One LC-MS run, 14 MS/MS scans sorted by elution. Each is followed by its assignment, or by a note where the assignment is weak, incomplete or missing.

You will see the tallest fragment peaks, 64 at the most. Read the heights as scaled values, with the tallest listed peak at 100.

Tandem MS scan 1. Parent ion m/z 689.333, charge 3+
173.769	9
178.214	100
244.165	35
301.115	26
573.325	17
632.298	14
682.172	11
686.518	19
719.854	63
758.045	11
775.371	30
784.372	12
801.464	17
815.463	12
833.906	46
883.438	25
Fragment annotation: 784.372 y(12)^2+, 833.906 y(13)^2+, 883.438 y(14)^2+, 301.115 b(3), 719.854 b(12)^2+, 775.371 y(12)-H2O^2+
What it could be: {"N[Deamidated]GQVVEPDK[GG]DLKYC[Carbamidomethyl]SAK": 0.80}

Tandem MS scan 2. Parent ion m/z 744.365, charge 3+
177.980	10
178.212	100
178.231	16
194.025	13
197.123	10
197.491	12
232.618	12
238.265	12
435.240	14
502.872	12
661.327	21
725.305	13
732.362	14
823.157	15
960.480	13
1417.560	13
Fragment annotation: 435.240 y(3), 661.327 y(5), 732.362 y(6), 960.480 y(8)
What it could be: {"K[GG]YSDYIKGSNLDAPEPYR picked at isotope +1": 0.35, "KYSDYIK[GG]GSNLDAPEPYR picked at isotope +1": 0.20}

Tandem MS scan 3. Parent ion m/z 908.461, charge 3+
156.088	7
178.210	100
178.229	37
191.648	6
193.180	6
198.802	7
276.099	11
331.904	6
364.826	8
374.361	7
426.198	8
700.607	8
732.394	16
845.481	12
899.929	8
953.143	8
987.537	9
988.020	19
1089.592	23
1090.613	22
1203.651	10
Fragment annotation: 732.394 y(7), 845.481 y(8), 1089.592 y(10), 1203.651 y(11)
What it could be: {"SYENQKPPFDAK[GG]NPFLAAVTTNR picked at isotope +1": 0.40, "SYENQK[GG]PPFDAKNPFLAAVTTNR picked at isotope +1": 0.15}

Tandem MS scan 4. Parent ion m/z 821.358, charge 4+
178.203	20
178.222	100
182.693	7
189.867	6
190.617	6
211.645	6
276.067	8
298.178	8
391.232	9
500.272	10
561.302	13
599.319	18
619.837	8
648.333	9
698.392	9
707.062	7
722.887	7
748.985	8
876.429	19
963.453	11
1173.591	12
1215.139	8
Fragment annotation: 561.302 y(5), 648.333 y(6), 876.429 y(8), 963.453 y(9), 1173.591 y(11), 276.067 b(2), 298.178 internal-PLS
What it could be: {"DC[Carbamidomethyl]GSQK[GG]YAYFN[Deamidated]GC[Carbamidomethyl]SSPTAPLSPMSPPGYK": 0.55}

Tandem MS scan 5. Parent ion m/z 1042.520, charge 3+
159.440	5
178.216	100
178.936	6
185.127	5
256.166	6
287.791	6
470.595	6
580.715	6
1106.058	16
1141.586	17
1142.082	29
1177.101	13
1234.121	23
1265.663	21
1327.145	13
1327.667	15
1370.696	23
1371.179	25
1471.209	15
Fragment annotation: 1106.058 y(18)^2+, 1141.586 y(19)^2+, 1177.101 y(20)^2+, 1234.121 y(21)^2+, 1327.145 y(22)^2+, 1370.696 y(23)^2+, 185.127 b(2), 256.166 b(3), 1142.082 y(19)^2+ iso1
What it could be: {"ALAESWNAAFLESSAK[GG]ENQTAVDVFRR picked at isotope +1": 0.90}

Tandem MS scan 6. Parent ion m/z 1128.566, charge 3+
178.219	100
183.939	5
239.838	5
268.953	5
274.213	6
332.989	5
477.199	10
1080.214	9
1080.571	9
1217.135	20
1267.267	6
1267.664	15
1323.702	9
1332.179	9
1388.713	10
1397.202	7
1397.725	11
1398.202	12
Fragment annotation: 1217.135 y(21)^2+, 1267.664 y(22)^2+, 1397.202 y(24)^2+, 477.199 b(4), 1388.713 y(24)-NH3^2+
What it could be: {"EEFAIMQTPAGELYDKSIIQSAQQDSIK[GG]K picked at isotope +1": 0.30, "EEFAIMQTPAGELYDK[GG]SIIQSAQQDSIKK picked at isotope +1": 0.25}

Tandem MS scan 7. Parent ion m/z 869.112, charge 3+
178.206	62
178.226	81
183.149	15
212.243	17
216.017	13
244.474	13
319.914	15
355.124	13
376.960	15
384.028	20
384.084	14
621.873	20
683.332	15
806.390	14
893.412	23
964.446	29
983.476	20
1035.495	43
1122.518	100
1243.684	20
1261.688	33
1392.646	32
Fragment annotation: 893.412 y(7), 964.446 y(8), 1035.495 y(9), 1122.518 y(10), 1392.646 y(13), 183.149 a(2)
What it could be: {"PLNTWK[GG]IFVGNVSAAC[Carbamidomethyl]TSQELR": 0.60}

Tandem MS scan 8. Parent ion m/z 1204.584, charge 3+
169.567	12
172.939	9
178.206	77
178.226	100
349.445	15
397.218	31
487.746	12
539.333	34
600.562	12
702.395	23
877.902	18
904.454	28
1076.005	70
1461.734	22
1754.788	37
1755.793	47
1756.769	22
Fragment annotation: none made
What it could be: unassigned

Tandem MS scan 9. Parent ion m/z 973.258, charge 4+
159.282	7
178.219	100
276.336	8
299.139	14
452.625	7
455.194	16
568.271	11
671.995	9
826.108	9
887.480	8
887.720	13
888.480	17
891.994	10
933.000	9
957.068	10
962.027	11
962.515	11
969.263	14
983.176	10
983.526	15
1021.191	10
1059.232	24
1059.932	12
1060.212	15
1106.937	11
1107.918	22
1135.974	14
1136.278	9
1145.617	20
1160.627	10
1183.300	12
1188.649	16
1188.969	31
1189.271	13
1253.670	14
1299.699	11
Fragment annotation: 1299.699 y(12), 888.480 y(16)^2+, 962.027 y(17)^2+, 1021.191 y(26)^3+, 1107.918 y(28)^3+, 1145.617 y(29)^3+, 455.194 b(3), 568.271 b(4), 299.139 a(2)
What it could be: {"YYQLFLDSLRDPNK[GG]VFPEHIGEDVLRPAMLAK picked at isotope +1": 0.60}

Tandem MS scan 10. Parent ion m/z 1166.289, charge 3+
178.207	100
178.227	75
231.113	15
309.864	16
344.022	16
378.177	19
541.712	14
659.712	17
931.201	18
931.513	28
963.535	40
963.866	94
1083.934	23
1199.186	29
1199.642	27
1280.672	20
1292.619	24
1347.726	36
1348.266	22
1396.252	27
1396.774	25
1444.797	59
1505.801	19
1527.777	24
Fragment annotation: 1527.777 y(12), 1347.726 y(24)^2+, 1396.252 y(25)^2+, 231.113 b(2)-H2O, 378.177 b(3)-H2O
What it could be: {"FTFPDPPPLSPPVLGLHGVTFGYQGQK[GG]PLFK picked at isotope +1": 0.40, "FTFPDPPPLSPPVLGLHGVTFGYQGQKPLFK[GG] picked at isotope +1": 0.20}

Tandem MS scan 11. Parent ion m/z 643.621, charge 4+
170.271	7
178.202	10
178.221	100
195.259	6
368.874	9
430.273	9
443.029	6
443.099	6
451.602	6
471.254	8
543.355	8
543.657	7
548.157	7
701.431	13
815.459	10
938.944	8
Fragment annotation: 430.273 y(4), 543.355 y(5), 701.431 y(7), 471.254 b(3), 815.459 b(12)^2+
What it could be: {"K[GG]LDPELHLDIK[GG]VLQSALAAIR": 0.40}

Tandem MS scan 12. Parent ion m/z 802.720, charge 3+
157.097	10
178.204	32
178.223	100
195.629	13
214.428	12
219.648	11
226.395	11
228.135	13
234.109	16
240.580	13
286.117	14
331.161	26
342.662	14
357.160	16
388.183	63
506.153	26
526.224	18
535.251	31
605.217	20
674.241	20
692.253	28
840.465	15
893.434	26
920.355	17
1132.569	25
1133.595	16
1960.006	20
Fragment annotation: 234.109 y(2), 331.161 y(3), 388.183 y(4), 535.251 y(5), 1132.569 y(9), 506.153 b(4), 605.217 b(5), 692.253 b(6), 920.355 b(8), 674.241 b(6)-H2O, 228.135 internal-NI, 357.160 internal-PMQ
What it could be: {"C[Carbamidomethyl]SEEVSPMQLIK[GG]QNIFGPSQ": 0.90}

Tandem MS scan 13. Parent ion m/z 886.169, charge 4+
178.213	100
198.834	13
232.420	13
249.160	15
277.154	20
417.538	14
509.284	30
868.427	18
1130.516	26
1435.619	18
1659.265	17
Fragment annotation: 509.284 y(4), 868.427 y(7), 1130.516 y(9), 277.154 b(2), 249.160 a(2)
What it could be: {"YILANVGDQFC[Carbamidomethyl]QLVMSEK[GG]EAMMMVEPHQK picked at isotope +1": 0.60}

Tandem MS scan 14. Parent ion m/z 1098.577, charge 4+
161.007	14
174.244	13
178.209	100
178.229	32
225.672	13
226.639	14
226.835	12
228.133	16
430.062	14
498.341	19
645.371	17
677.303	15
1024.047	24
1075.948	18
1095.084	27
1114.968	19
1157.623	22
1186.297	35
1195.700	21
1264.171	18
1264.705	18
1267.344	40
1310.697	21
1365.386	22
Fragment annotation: 498.341 y(4), 1195.700 y(10), 1095.084 y(18)^2+, 228.133 b(3)
What it could be: {"GVAAYMK[GG]SEDPLFVLEHSLPIDTQYYLEQQLAKPLLR picked at isotope +1": 0.60}

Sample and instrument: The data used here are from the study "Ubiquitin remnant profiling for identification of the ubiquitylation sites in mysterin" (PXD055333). In terms of species, the sample is from Homo sapiens. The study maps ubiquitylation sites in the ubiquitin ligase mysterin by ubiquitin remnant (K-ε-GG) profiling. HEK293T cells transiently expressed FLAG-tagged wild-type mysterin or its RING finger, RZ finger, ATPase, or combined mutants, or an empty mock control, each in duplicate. Experimental condition: strain: HEK293T; material: cells; genotype: mysterin RING finger mutant (H4014N) overexpression; extract: K-ε-GG ubiquitin remnant peptide enrichment. Proteolysis was carried out with trypsin. These are HCD spectra acquired on Orbitrap Fusion Lumos.